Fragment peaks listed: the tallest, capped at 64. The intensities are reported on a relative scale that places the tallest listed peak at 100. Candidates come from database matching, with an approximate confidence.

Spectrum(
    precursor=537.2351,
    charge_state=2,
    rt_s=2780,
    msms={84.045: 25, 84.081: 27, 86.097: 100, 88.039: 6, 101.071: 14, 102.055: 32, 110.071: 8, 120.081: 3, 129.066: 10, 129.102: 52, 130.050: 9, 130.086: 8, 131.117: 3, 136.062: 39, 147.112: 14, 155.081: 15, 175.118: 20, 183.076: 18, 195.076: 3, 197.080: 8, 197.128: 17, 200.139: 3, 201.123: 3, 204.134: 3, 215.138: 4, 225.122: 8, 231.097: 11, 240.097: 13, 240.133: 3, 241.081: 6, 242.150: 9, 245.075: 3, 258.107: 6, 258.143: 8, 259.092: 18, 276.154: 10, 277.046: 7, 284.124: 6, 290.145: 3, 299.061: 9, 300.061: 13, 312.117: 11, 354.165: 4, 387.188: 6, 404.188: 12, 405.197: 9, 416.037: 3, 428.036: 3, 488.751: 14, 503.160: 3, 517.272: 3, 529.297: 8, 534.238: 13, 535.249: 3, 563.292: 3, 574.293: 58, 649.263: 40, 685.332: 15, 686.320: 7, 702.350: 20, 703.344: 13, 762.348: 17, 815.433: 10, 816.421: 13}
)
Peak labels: 147.112 -> y1 +K; 276.154 -> y2 +E; 405.197 -> y3 +E; 534.238 -> y4 +E; 649.263 -> y5 +D; 762.348 -> y6 +L; 183.076 -> b2 +[Gln->pyro-Glu]-QA; 312.117 -> b3 +E; 129.102 -> y1-H2O; 130.086 -> y1-NH3; 258.143 -> y2-H2O; 387.188 -> y3-H2O; 84.045 -> a1; 155.081 -> a2; 284.124 -> a3; 503.160 -> int DEEE; 84.081 -> immonium K-NH3; 86.097 -> immonium L/I; 88.039 -> immonium D; 101.071 -> immonium Q; 102.055 -> immonium E
Interpretation: [Gln->pyro-Glu]-QAELDEEEK
Confidence in the match: confident
Modified residues: cyclisation to pyroglutamate on the N-terminus | Calculated monoisotopic mass: 1072.4560 Da | Matched intensity: 51% | Measured neutral mass: 1072.456 Da

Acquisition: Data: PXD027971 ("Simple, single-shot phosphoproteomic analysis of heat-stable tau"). Species listed for the study: Macaca mulatta and Rattus norvegicus. Conditions of this sample: material: dorsolateral prefrontal cortex; time: 7 years of age; age group: young; extract: heat-stable fraction, TiO2 phosphopeptide enrichment. Enzymatic digestion was performed using trypsin. The experiment used Q Exactive as its mass spectrometer.